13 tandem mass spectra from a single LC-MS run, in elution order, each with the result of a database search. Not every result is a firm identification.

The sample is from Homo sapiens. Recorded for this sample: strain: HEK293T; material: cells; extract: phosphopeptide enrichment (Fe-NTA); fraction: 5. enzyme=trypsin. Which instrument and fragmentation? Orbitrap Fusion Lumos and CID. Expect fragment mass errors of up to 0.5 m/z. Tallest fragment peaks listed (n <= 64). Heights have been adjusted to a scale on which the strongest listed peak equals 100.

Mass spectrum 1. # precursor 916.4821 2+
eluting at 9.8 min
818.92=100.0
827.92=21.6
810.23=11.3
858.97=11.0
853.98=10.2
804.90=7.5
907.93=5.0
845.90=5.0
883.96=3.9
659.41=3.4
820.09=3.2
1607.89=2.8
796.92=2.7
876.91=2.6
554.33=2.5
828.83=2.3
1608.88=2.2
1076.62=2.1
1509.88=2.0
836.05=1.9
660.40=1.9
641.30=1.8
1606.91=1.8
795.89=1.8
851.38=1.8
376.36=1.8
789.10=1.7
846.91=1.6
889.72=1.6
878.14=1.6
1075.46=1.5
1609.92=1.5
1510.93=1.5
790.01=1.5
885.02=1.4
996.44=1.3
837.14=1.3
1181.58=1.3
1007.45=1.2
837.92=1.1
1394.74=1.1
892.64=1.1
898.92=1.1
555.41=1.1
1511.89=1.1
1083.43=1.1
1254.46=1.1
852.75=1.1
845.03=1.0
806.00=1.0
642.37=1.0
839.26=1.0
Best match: (tmt)-VRS(ph)PTRS(ph)PSVK(tmt) (0.65); or (tmt)-VRSPT(ph)RS(ph)PSVK(tmt) (0.15)
Fragment ions under the best match:
- 554.33: b3-H3PO4
- 555.41: b3-H3PO4 13C
- 659.41: y4
- 660.40: y4 13C
- 1075.46: b7-H3PO4

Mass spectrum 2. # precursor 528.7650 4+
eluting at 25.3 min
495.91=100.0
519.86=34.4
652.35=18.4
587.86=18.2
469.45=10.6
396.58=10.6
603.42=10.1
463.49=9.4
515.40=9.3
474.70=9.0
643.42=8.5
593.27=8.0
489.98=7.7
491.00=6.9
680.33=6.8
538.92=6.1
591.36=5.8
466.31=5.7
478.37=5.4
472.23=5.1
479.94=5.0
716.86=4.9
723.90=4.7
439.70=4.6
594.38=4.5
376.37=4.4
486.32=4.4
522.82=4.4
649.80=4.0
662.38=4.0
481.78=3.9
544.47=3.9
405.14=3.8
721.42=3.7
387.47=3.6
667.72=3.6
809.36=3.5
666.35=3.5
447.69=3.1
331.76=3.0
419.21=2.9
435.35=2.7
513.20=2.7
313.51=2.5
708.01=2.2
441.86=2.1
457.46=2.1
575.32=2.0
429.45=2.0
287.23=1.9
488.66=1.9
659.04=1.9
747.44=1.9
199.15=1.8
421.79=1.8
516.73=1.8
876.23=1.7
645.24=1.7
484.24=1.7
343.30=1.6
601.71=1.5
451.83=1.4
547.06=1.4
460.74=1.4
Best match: (tmt)-LYSSEESRPYT(ph)NK(tmt) (0.90); or (tmt)-LYSSEESRPY(ph)TNK(tmt) (0.10)
Calculated mass: 2111.0342 Da
Fragment ions under the best match:
- 469.45: b6++
- 474.70: y10-H3PO4+++
- 513.20: b7++
- 538.92: y7-H3PO4++
- 575.32: b3-H2O
- 587.86: y7++
- 591.36: b8++
- 593.27: b3
- 603.42: y8-H3PO4++
- 643.42: y8-H2O++
- 652.35: y8++ or a4
- 662.38: b4-H2O
- 680.33: b4
- 716.86: y9++
- 721.42: b10++
- 809.36: b5

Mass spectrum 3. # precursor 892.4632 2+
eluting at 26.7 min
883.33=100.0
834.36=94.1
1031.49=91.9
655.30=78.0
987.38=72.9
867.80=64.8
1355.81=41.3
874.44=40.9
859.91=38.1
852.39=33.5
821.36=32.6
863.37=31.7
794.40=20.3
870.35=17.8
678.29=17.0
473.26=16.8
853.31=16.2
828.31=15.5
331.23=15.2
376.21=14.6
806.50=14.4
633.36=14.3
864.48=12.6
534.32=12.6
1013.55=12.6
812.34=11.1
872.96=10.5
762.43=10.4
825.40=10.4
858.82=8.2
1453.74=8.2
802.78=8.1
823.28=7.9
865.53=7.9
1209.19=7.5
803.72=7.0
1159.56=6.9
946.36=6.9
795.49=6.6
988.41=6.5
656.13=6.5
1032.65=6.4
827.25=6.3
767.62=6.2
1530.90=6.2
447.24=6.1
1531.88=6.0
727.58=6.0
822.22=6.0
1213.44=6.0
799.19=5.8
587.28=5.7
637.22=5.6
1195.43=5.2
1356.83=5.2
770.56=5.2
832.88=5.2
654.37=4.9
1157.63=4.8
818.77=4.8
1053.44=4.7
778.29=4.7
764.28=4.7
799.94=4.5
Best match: (tmt)-TPTGS(ph)PATEVSAK(tmt) (0.95)
Calculated mass: 1782.9170 Da
Fragment ions:
- 331.23: b1
- 376.21: y1
- 447.24: y2
- 534.32: y3
- 633.36: y4
- 655.30: b5-H3PO4
- 656.13: b5-H3PO4 13C
- 678.29: y12-H3PO4++
- 762.43: y5
- 823.28: b7-H3PO4
- 863.37: y6
- 864.48: y6 13C
- 883.33: prec-H2O++
- 1013.55: y8-H2O
- 1031.49: y8
- 1032.65: y8 13C
- 1053.44: b9-H3PO4
- 1157.63: y10-H3PO4
- 1355.81: y12-H3PO4
- 1356.83: y12-H3PO4 13C
- 1453.74: y12

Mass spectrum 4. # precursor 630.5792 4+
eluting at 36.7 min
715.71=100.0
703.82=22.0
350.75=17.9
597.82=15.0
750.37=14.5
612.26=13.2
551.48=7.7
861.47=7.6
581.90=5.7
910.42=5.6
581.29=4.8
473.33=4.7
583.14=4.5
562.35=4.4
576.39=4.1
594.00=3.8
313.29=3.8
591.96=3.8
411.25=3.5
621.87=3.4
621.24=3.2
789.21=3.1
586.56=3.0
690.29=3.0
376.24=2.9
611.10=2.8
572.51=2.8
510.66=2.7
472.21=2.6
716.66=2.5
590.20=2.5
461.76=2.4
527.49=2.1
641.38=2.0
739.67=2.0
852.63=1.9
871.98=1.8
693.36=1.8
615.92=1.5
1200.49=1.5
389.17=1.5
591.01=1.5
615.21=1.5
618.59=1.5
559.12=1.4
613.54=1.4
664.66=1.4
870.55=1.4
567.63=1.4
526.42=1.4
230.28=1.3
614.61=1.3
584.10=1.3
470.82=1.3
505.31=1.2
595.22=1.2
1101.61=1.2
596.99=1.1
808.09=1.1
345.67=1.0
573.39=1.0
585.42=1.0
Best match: (tmt)-T(ph)PLRQDLEANEQDARPK(tmt) (0.99)
Calculated mass: 2518.2947 Da
Fragment ions:
- 350.75: y4++
- 376.24: y1
- 411.25: b1
- 461.76: b6-H3PO4++
- 473.33: y2
- 594.00: y8++
- 612.26: y3-NH3
- 621.24: b3
- 703.82: y16+++
- 715.71: b16+++ or b10-H2O++
- 750.37: y11++
- 789.21: b11++
- 861.47: b13-H3PO4++
- 910.42: b13++

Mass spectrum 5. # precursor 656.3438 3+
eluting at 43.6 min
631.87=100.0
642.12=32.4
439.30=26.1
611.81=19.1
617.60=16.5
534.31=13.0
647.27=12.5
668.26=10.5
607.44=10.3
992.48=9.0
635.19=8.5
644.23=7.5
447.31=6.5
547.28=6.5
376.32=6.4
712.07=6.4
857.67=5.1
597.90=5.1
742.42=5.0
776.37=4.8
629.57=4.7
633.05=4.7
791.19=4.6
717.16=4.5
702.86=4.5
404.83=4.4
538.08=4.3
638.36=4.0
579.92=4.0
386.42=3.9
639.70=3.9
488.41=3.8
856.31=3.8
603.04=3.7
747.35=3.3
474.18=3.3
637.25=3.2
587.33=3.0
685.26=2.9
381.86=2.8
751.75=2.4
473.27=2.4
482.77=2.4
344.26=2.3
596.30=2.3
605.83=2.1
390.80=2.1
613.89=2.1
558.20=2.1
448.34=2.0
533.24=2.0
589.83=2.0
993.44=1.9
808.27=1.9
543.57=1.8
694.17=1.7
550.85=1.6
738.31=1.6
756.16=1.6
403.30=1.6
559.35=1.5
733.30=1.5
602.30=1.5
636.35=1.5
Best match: (tmt)-RPPIS(ph)DSEELSAK(tmt) (0.90); or (tmt)-RPPISDS(ph)EELSAK(tmt) (0.05)
Calculated mass: 1966.0178 Da
Fragment ions under the best match:
- 376.32: y1
- 381.86: b5-H3PO4++
- 439.30: b6-H3PO4++
- 447.31: y2
- 448.34: y2 13C
- 482.77: b7-H3PO4++
- 534.31: y3
- 547.28: b8-H3PO4++
- 596.30: b8++
- 611.81: b9-H3PO4++
- 647.27: y4
- 668.26: b10-H3PO4++
- 712.07: b11-H3PO4++
- 747.35: b12-H3PO4++
- 776.37: y5
- 992.48: y7
- 993.44: y7 13C

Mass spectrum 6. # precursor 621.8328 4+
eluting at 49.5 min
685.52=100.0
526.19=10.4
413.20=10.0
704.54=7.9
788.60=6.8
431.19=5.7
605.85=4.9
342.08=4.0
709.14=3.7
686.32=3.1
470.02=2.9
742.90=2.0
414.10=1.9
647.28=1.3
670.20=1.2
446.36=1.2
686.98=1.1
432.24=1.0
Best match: (ac)-SETAPAAPAAPAPAEK(tmt)T(ph)PVK(tmt) (0.90)
Calculated mass: 2483.3079 Da
Fragment ions:
- 342.08: b3-H2O
- 413.20: b4-H2O
- 414.10: b4-H2O 13C
- 431.19: b4
- 432.24: b4 13C
- 526.19: y10+++
- 605.85: y13+++
- 685.52: y16+++
- 704.54: y8++
- 709.14: y17+++
- 742.90: y18+++
- 788.60: y10++

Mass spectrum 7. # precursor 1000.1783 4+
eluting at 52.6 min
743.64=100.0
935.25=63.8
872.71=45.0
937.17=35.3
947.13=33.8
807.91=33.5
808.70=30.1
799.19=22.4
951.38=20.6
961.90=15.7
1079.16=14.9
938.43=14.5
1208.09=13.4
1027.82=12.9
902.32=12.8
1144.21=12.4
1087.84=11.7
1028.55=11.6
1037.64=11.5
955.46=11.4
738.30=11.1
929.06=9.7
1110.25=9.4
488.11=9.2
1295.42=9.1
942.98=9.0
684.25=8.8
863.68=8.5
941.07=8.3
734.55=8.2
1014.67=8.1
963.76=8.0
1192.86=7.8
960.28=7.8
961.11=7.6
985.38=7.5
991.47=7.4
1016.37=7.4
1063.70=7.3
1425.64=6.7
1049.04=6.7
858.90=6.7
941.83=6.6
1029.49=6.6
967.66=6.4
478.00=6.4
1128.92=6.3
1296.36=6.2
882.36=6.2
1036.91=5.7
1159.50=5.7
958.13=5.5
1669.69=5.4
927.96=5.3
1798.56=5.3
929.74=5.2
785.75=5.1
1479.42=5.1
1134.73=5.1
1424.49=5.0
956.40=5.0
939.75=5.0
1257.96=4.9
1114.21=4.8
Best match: (tmt)-EEPVS(ph)EEGEEDEEQEAEEEPMDTSPSGLHSK(tmt) (0.90)
Calculated mass: 3996.6873 Da
Fragment ions:
- 478.00: y7++
- 488.11: b2
- 684.25: b4
- 734.55: y18+++
- 743.64: y12++
- 807.91: y13++
- 858.90: y21+++
- 872.71: y14++
- 882.36: b6-H3PO4
- 927.96: y15-H2O++
- 937.17: y15++
- 1014.67: b16-H3PO4++
- 1027.82: b15++
- 1036.91: y17++
- 1063.70: b16++
- 1079.16: b17-H3PO4++
- 1208.09: b19-H3PO4++ or y30-H2O+++
- 1295.42: b9
- 1296.36: b9 13C
- 1424.49: b10

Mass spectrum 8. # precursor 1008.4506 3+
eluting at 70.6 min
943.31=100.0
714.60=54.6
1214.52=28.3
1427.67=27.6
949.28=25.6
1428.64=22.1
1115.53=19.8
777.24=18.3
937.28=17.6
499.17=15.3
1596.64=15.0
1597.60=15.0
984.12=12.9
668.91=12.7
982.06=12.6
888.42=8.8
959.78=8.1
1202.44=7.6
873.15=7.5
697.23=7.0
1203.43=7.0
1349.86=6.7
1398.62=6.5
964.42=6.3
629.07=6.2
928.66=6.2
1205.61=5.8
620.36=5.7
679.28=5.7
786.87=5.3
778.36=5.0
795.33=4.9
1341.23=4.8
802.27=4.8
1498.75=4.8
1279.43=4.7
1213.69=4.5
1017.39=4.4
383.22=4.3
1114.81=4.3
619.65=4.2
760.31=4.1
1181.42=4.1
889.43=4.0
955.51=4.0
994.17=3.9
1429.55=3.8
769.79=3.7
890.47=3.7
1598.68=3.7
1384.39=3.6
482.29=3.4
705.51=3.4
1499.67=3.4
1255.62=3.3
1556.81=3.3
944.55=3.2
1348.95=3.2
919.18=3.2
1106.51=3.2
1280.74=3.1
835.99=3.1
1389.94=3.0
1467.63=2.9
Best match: (tmt)-AES(ph)PTPGMAQGMEPGAGQEGAMFVHAR (0.95)
Calculated mass: 3022.3340 Da
Fragment ions:
- 383.22: y3
- 482.29: y4
- 499.17: b3-H3PO4
- 668.91: b11++
- 697.23: b5-H3PO4
- 714.60: y14++
- 760.31: y6
- 777.24: b5-H2O or y23+++
- 795.33: b5
- 888.42: y8
- 889.43: y8 13C
- 937.28: y18++
- 949.28: b7
- 1017.39: y9
- 1181.42: b10-H3PO4
- 1202.44: y11
- 1203.43: y11 13C
- 1214.52: y24++
- 1255.62: y12-H2O
- 1279.43: b10
- 1427.67: y14
- 1428.64: y14 13C
- 1467.63: b12
- 1498.75: b13-H3PO4
- 1499.67: b13-H3PO4 13C
- 1556.81: y15
- 1596.64: b13
- 1597.60: b13 13C

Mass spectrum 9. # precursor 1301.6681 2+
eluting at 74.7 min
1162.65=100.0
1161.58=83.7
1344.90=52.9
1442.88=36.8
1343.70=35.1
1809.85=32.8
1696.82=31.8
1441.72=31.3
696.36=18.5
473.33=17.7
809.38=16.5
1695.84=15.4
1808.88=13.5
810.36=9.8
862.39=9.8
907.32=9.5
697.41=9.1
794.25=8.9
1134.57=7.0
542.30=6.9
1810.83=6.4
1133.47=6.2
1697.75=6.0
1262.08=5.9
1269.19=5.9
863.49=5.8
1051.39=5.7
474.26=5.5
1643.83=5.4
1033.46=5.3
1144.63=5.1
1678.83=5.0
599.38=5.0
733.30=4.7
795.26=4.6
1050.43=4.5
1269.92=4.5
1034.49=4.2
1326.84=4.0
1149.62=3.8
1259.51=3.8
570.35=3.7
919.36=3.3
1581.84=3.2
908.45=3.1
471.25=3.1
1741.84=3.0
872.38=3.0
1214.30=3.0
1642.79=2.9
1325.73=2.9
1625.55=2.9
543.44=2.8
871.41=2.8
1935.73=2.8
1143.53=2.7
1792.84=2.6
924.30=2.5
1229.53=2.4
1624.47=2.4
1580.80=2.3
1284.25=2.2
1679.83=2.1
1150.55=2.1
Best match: (tmt)-LQVYEGGGQPPPQDLPGS(ph)PK(tmt) (0.99)
Calculated mass: 2601.3246 Da
Fragment ions:
- 471.25: b2
- 473.33: y2
- 474.26: y2 13C
- 570.35: b3
- 599.38: y4-H3PO4
- 696.36: y5-H3PO4
- 733.30: b4
- 794.25: y5
- 795.26: y5 13C
- 809.38: y6-H3PO4
- 810.36: y6-H3PO4 13C
- 862.39: b5
- 863.49: b5 13C
- 907.32: y6
- 908.45: y6 13C
- 919.36: b6
- 1033.46: b8
- 1034.49: b8 13C
- 1143.53: b9-H2O
- 1144.63: b9-NH3
- 1149.62: y9-H3PO4
- 1161.58: b9
- 1229.53: y9-H2O
- 1343.70: y11-H3PO4
- 1344.90: y10
- 1441.72: y11
- 1580.80: b13
- 1642.79: y15-H3PO4
- 1678.83: b14-NH3
- 1679.83: b14-NH3 13C
- 1695.84: b14
- 1808.88: b15

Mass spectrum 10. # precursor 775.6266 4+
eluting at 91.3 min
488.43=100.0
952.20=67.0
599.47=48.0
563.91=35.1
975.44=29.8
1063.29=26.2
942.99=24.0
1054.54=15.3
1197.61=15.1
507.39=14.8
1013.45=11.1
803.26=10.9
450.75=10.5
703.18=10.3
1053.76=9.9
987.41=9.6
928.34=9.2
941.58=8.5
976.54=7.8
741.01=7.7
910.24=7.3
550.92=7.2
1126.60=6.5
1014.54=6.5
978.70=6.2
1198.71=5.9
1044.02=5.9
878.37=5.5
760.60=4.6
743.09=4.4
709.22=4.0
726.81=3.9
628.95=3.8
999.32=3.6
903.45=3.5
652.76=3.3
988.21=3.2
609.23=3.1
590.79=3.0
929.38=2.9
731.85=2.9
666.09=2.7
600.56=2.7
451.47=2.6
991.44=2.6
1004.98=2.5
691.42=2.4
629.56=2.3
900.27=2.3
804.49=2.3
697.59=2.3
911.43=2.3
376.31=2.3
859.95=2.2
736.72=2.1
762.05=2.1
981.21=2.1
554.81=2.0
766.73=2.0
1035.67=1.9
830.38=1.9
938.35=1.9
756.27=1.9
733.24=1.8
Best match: (tmt)-AGSNEDPILAPSGT(ph)PPPTIPPDETFGGR (0.80); or (tmt)-AGSNEDPILAPSGTPPPT(ph)IPPDETFGGR (0.05)
Fragment ions under the best match:
- 450.75: b7++
- 488.43: y9++
- 507.39: b8++
- 563.91: b9++
- 599.47: b10++
- 741.01: y14++
- 803.26: b6
- 859.95: y16++
- 878.37: y8
- 942.99: y18-H2O++
- 952.20: y18++
- 975.44: y9
- 976.54: y9 13C
- 987.41: y19++
- 1013.45: b8
- 1014.54: b8 13C
- 1044.02: y20++
- 1063.29: b19++
- 1126.60: b9
- 1197.61: b10
- 1198.71: b10 13C

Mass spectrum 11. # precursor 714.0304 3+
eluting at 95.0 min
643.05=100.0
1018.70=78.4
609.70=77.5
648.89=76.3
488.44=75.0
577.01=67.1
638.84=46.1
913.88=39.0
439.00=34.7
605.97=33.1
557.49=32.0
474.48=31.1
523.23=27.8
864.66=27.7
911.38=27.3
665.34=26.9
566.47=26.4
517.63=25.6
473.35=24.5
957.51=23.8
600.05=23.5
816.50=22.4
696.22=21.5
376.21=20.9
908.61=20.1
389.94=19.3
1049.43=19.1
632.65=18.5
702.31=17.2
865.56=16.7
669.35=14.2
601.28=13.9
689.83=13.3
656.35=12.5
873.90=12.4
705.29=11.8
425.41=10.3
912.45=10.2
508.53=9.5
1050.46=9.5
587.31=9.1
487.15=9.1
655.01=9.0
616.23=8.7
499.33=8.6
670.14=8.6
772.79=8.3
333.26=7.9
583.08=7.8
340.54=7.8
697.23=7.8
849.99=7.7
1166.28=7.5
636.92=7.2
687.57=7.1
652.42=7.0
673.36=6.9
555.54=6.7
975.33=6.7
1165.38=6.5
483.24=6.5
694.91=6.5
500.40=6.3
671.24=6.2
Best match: (tmt)-RIPS(ph)IVSS(ph)PLNSPLDR (0.65); or (tmt)-RIPS(ph)IVS(ph)SPLNSPLDR (0.30)
Fragment ions under the best match:
- 333.26: b4-H3PO4++
- 389.94: b5-H3PO4++
- 439.00: b5++
- 488.44: b6++
- 499.33: b2
- 566.47: b8-H3PO4++
- 587.31: y5
- 655.01: b9-H2O++
- 665.34: b4-H3PO4
- 689.83: y12++
- 772.79: y13++ or y14-H3PO4++
- 911.38: y8
- 912.45: y8 13C
- 957.51: b6-H2O
- 1165.38: y10

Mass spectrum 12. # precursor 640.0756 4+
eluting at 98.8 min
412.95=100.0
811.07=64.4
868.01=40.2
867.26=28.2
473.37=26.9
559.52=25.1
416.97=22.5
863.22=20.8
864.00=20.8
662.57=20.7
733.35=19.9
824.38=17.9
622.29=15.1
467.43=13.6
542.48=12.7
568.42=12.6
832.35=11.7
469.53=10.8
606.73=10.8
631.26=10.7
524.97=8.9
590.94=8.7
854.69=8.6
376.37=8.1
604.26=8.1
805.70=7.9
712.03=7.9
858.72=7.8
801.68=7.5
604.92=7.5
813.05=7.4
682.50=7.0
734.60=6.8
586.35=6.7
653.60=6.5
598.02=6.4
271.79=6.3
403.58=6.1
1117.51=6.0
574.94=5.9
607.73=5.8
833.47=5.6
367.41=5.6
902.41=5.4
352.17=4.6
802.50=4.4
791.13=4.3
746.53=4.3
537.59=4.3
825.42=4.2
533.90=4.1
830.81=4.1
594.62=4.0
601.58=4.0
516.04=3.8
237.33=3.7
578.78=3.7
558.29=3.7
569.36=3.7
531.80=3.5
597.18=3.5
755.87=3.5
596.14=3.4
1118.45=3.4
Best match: (tmt)-ELNFVTDSVEQELPSS(ph)PK(tmt) (0.98)
Calculated mass: 2556.2766 Da
Fragment ions:
- 271.79: y3-H3PO4++
- 376.37: y1
- 412.95: y5++
- 416.97: b5++
- 467.43: b6++
- 469.53: y6++
- 473.37: y2
- 524.97: b7++ or y7-H2O++
- 542.48: y3-H3PO4
- 558.29: a3
- 568.42: b8++ or b3-H2O
- 586.35: b3
- 622.29: y3-H2O
- 662.57: y9++
- 682.50: b10++
- 712.03: y10++
- 733.35: b4
- 811.07: b12++
- 813.05: y12++
- 824.38: y5
- 825.42: y5 13C
- 832.35: b5
- 833.47: b5 13C
- 863.22: y13++
- 867.26: b13++
- 1117.51: b8-H2O

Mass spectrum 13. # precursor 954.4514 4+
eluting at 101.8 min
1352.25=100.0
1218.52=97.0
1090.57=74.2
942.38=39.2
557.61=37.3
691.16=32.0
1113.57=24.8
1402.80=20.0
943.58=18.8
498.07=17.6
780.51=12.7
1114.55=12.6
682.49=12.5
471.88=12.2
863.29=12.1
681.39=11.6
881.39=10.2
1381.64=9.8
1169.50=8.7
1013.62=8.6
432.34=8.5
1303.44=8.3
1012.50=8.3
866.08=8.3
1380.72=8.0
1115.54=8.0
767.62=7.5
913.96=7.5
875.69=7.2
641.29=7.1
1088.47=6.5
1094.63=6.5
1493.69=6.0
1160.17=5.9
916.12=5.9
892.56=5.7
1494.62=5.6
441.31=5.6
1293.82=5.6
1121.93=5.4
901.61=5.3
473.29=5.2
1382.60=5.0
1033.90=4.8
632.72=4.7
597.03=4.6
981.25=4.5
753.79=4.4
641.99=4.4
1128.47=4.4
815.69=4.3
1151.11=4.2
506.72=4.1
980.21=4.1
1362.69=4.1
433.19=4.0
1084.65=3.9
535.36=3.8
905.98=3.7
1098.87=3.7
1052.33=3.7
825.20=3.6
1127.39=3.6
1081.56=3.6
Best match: (tmt)-GPSPLVTMTPAVPAVT(ph)PVDEESSDGEPDQEAVQR (0.40); or (tmt)-GPSPLVTMTPAVPAVTPVDEESS(ph)DGEPDQEAVQR (0.25); or (tmt)-GPSPLVTMTPAVPAVTPVDEES(ph)SDGEPDQEAVQR (0.25)
Fragment ions under the best match:
- 471.88: y8++
- 473.29: y4
- 681.39: b5
- 691.16: b12++
- 780.51: b6
- 866.08: b16-H3PO4++
- 881.39: b7
- 942.38: y8
- 943.58: y8 13C
- 1012.50: b8
- 1113.57: b9
- 1114.55: b9 13C
- 1128.47: y10
- 1169.50: y21++
- 1303.44: y24++
- 1362.69: b12-H2O
- 1380.72: b12